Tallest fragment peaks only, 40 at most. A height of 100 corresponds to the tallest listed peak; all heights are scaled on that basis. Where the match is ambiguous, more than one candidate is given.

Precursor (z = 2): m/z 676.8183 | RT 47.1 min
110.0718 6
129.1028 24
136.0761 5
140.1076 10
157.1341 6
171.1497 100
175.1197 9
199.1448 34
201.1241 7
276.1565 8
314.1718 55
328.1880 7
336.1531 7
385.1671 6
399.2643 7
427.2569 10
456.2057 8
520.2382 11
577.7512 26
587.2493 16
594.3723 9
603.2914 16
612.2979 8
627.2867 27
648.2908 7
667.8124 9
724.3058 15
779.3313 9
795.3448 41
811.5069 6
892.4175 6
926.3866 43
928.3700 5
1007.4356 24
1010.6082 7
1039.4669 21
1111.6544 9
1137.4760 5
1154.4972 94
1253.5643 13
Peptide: unassigned

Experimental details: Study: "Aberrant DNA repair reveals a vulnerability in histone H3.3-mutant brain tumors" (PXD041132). organism=Homo sapiens. Experimental condition: strain: U2OS; material: cells (histone gel bands from total extract). The proteins underwent trypsin digestion. Instrument: Q Exactive HF; fragmentation: HCD.